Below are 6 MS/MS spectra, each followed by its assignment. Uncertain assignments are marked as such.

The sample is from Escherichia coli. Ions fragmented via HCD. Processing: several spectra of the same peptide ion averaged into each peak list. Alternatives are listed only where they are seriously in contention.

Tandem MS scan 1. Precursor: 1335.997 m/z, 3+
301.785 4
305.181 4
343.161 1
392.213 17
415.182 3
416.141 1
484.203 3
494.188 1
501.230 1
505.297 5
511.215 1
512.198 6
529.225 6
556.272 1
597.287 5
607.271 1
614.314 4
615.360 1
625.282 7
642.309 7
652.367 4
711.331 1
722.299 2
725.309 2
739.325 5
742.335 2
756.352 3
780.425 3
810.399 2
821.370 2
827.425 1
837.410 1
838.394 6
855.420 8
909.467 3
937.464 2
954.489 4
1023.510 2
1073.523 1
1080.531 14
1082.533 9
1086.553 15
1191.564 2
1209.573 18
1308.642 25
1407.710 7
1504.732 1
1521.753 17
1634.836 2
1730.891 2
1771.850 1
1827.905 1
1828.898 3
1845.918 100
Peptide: WVVSAAHC(+57.02)YKSGIQVRLGEDN(+0.98)INVVEGNEQFISASK 65%; or WVVSAAHC(+57.02)YKSGIQVRLGEDNIN(+0.98)VVEGNEQFISASK 15%; or WVVSAAHC(+57.02)YKSGIQVR(+0.98)LGEDNINVVEGNEQFISASK 5%; or WVVSAAHC(+57.02)YKSGIQ(+0.98)VRLGEDNINVVEGNEQFISASK 5%
These differ only in where the modification sits.
Marked peaks, assuming the first:
* 305.18 = y3
* 392.21 = y4
* 505.30 = y5
* 652.37 = y6
* 780.43 = y7
* 909.47 = y8
* 1023.51 = y9
* 1080.53 = y10
* 1209.57 = y11
* 1308.64 = y12
* 1407.71 = y13
* 1521.75 = y14
* 1634.84 = y15
* 1191.56 = y11-H2O
* 1504.73 = y14-NH3
* 1073.52 = y20-H2O++
* 343.16 = internal-N(+0.98)IN
* 415.18 = internal-LGED

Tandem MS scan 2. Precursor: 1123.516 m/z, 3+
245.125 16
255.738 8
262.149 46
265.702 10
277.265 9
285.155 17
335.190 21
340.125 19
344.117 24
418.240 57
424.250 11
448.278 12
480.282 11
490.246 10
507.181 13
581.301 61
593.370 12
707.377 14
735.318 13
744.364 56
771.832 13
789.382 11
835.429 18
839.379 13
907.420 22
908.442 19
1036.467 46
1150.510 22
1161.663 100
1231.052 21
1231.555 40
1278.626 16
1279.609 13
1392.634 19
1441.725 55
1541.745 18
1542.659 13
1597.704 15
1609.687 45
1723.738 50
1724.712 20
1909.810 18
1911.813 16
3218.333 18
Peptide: YTN(+0.98)GGLTVTPGIGVQWN(+0.98)SENQNEYYYGVSR 50%; or YTN(+0.98)GGLTVTPGIGVQWNSEN(+0.98)QNEYYYGVSR 35%; or something else 15%
These differ only in where the modification sits.
Marked peaks, assuming the first:
* 262.15 = y2
* 418.24 = y4
* 581.30 = y5
* 744.36 = y6
* 907.42 = y7
* 1036.47 = y8
* 1150.51 = y9
* 1392.63 = y11
* 1723.74 = y14
* 1909.81 = y15
* 1231.05 = y21++
* 908.44 = b9
* 245.13 = y2-NH3
* 789.38 = b8-H2O
* 1441.73 = b15-H2O
* 285.16 = internal-GVQ
* 424.25 = internal-PGIGV
* 1231.56 = y21++ isotope

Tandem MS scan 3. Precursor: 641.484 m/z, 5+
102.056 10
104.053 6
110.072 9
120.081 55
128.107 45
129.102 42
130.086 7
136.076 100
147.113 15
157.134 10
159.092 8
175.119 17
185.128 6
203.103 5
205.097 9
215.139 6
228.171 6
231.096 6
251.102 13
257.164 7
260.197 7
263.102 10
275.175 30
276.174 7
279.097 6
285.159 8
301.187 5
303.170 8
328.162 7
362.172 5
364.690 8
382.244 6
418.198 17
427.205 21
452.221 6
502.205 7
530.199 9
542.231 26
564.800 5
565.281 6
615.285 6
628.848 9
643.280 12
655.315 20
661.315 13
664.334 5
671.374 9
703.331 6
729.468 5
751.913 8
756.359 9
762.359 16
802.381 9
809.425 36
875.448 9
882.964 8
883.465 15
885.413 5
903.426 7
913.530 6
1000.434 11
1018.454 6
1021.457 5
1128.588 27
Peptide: YDNHLLEDYTEEEFKQMDTFIDHDR 99%
Matched intensity: 50%
Marked peaks:
* 175.12 = y1
* 427.21 = y3
* 542.23 = y4
* 655.32 = y5
* 328.16 = y5++
* 802.38 = y6
* 903.43 = y7
* 452.22 = y7++
* 1018.45 = y8
* 703.33 = y11++
* 279.10 = b2
* 530.20 = b4
* 643.28 = b5
* 756.36 = b6
* 885.41 = b7
* 1000.43 = b8
* 205.10 = y3-H2O++
* 263.10 = y4-NH3++
* 251.10 = a2
* 502.21 = a4
* 615.29 = a5
* 203.10 = internal-TE-CO
* 231.10 = internal-TE
* 257.16 = internal-KQ
* 276.17 = internal-FK
* 102.06 = immonium E
* 104.05 = immonium M
* 110.07 = immonium H
* 120.08 = immonium F
* 136.08 = immonium Y

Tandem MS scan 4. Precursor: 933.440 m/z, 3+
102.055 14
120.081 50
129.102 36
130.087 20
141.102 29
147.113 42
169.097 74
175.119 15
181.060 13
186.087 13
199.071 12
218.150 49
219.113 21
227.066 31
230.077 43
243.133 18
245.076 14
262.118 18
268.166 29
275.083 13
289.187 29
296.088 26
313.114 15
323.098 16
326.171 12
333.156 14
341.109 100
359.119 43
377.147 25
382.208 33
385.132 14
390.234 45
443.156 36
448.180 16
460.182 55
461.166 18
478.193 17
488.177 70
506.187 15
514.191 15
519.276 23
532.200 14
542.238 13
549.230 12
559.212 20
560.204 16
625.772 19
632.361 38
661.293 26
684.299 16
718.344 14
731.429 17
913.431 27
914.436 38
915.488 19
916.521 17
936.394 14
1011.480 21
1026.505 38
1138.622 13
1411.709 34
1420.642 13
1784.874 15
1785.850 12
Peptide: E(+79.97)NNFALPAVNC(+57.02)VGTDSINAVLETAAK 90%
Matched intensity: 22%
Marked peaks:
* 147.11 = y1
* 218.15 = y2
* 289.19 = y3
* 390.23 = y4
* 519.28 = y5
* 632.36 = y6
* 731.43 = y7
* 129.10 = y1-H2O
* 130.09 = y1-NH3
* 102.06 = immonium E
* 120.08 = immonium F

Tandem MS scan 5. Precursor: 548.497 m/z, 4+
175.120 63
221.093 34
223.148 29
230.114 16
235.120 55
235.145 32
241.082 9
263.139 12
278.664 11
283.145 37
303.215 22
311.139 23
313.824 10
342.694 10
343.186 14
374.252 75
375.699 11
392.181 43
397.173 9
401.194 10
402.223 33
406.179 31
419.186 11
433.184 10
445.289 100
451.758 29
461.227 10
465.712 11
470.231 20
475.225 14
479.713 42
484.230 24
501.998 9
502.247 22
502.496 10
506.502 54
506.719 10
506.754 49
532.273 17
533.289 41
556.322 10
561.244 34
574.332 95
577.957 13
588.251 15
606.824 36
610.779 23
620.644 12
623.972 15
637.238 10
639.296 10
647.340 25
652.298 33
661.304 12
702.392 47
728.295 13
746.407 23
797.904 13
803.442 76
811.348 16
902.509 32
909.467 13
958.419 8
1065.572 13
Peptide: YGAHGTSHFYVT(+79.97)QEAAKML 90%
Matched intensity: 15%
Marked peaks:
* 263.14 = y2
* 221.09 = b2
* 811.35 = b8
* 406.18 = b8++
* 958.42 = b9
* 479.71 = b9++
* 561.24 = b10++
* 610.78 = b11++
* 397.17 = b8-H2O++
* 652.30 = b12-H3PO4++

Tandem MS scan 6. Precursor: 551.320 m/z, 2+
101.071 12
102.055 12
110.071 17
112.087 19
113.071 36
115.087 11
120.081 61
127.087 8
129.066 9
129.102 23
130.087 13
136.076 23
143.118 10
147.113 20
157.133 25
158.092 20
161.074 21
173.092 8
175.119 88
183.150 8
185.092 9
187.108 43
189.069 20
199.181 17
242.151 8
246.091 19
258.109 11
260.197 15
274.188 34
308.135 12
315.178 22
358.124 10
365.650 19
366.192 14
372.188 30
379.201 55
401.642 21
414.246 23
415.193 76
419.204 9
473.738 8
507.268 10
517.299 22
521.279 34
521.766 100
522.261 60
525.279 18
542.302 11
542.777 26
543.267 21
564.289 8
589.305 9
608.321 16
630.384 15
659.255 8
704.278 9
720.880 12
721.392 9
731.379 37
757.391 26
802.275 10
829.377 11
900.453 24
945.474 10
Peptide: GMGLLIGAELK 90%
Matched intensity: 13%
Marked peaks:
* 147.11 = y1
* 260.20 = y2
* 517.30 = y5
* 630.38 = y6
* 189.07 = b2
* 246.09 = b3
* 129.10 = y1-H2O
* 130.09 = y1-NH3
* 161.07 = a2
* 102.06 = immonium E